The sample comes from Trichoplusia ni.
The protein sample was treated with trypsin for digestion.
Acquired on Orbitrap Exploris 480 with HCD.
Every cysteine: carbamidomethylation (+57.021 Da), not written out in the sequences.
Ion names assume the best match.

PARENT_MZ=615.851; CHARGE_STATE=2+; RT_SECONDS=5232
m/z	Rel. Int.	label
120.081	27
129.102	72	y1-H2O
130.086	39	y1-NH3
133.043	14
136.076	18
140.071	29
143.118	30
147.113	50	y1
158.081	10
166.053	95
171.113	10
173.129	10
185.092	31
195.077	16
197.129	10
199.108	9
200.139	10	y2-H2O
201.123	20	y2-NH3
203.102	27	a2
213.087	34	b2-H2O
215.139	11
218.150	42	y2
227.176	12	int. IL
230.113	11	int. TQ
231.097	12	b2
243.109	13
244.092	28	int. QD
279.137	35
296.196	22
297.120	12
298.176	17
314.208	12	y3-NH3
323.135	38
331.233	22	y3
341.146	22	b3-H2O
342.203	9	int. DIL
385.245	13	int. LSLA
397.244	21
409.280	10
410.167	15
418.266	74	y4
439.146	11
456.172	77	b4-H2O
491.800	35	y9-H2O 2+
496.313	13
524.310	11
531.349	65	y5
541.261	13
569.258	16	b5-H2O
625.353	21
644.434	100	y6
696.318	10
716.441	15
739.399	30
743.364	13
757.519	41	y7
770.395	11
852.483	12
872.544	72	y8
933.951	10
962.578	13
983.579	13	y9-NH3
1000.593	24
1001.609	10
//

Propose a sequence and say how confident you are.
ETQDILLSLAK
Match confidence: secure

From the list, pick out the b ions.
b2.